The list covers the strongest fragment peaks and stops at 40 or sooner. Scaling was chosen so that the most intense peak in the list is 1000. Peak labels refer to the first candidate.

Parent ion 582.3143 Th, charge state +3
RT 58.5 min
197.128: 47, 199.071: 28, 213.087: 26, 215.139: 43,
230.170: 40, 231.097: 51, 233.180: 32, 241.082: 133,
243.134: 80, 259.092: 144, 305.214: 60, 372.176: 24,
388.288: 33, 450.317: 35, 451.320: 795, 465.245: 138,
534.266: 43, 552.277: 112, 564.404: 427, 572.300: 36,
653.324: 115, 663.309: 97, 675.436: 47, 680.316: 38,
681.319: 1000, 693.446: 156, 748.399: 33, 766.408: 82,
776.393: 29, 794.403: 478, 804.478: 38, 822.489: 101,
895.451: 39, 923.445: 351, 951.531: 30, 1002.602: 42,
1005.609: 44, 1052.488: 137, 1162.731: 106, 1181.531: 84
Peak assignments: {"b3": 681.319, "y1": 451.320, "b4": 794.403, "y2": 564.404, "b5": 923.445, "y3": 693.446, "int. EE": 259.092, "b1": 465.245, "b6": 1052.488, "int. EE-H2O": 241.082, "a3": 653.324, "b2": 552.277, "y4": 822.489, "b3-H2O": 663.309, "b7": 1181.531, "a4": 766.408, "int. EL": 243.134, "intact tag": 305.214, "int. EE-CO": 231.097, "y3-H2O": 675.436, "b2-H2O": 534.266, "int. EL-CO": 215.139, "a5": 895.451, "y4-H2O": 804.478, "y5": 951.531, "b4-H2O": 776.393, "int. ELE": 372.176}
Potential peptides:
1) [TMTpro]-C[Carbamidomethyl]SELEEELK[TMTpro] (high)
Mass error: +0.0 ppm | Cleavages seen: 8 of 8 | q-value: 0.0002 | Residues whose order the peaks leave open: none

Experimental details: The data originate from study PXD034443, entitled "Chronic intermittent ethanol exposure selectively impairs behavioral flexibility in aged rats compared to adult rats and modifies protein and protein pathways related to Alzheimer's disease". The sample comes from Rattus norvegicus. Sample details: material: hippocampus; time: aged (70 weeks old at start); tmt mix: ethanol gavage and water gavage rats; fraction: 11. Digestion: trypsin. Data were collected on Q Exactive HF.